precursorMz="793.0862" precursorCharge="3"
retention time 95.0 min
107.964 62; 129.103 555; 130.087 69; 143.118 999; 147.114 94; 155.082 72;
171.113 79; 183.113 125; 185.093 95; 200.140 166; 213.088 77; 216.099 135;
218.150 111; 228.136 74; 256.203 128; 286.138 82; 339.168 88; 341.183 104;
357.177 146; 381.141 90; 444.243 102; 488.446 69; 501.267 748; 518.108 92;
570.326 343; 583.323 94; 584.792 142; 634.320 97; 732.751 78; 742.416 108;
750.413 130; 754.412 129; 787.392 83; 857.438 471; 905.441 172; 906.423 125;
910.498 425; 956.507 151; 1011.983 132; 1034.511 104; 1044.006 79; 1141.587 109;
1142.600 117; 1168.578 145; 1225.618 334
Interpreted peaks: {"147.11": "y1 +K", "218.15": "y2 +A", "444.24": "y4 +PE", "501.27": "y5 +G", "742.42": "y7 +LQ", "857.44": "y8 +D", "956.51": "y9 +V", "1168.58": "y11 +PD", "584.79": "y11++", "1225.62": "y12 +G", "171.11": "b1 +[Carbamidomethyl]-I", "570.33": "b5", "754.41": "b7 +PS", "910.50": "b9 +VG", "129.10": "y1-H2O", "130.09": "y1-NH3", "200.14": "y2-H2O", "143.12": "a1", "155.08": "internal-GP", "185.09": "internal-PS", "213.09": "internal-PD", "341.18": "internal-PSVG", "357.18": "internal-DLQ"}
Suggested sequence: [Carbamidomethyl]-IKGDVPSVGLEGPDVDLQGPEAK
Reliability: 85%
Elemental formula: C103H169N27O37
Backbone bonds with an ion: 13 of 22
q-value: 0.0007

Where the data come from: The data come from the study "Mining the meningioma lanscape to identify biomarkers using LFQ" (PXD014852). Sample species: Homo sapiens. The proteins underwent trypsin digestion. Acquired on Q Exactive with HCD.